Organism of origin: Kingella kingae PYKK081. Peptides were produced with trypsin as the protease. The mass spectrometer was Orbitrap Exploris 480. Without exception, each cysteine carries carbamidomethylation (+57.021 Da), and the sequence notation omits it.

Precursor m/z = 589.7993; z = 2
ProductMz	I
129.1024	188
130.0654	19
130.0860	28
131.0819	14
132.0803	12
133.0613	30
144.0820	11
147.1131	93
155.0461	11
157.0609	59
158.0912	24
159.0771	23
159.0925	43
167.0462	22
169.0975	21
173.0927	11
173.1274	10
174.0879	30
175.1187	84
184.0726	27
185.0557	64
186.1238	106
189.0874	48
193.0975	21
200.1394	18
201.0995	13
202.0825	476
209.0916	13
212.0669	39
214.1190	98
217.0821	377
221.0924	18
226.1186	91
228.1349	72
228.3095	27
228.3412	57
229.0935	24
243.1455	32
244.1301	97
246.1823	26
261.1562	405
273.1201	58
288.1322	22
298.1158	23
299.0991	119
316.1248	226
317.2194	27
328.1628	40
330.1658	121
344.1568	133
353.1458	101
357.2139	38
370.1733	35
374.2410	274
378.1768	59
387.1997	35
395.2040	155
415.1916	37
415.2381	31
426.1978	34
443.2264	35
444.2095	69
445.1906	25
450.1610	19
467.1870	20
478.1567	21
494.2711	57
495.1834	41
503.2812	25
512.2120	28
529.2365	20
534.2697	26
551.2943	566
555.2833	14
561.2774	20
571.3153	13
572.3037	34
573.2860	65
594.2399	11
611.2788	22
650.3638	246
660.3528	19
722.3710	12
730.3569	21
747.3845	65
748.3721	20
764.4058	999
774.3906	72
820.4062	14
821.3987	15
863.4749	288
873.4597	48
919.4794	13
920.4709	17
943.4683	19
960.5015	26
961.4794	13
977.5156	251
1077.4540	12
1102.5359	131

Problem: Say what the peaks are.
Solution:
y1 +R	175.12
y3 +GY	395.20
y4 +V	494.27
y5 +G	551.29
y6 +V	650.36
y7 +N	764.41
y8 +V	863.47
y9 +N	977.52
b2 +SN	202.08
b3 +N	316.12
b4 +V	415.19
b5 +N	529.24
y1-NH3	158.09
y3-NH3	378.18
y5-NH3	534.27
y7-NH3	747.38
b2-H2O	184.07
b2-NH3	185.06
b3-H2O	298.12
b3-NH3	299.10
b5-NH3	512.21
b6-NH3	611.28
a2	174.09
a3	288.13
a4	387.20
internal-NV-CO	186.12
internal-GY-CO	193.10
internal-NN-CO	201.10
internal-NV	214.12
internal-GY	221.09
internal-NN	229.09
internal-NNV	328.16

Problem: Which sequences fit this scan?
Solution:
1. SNNVNVGVGYR [confident]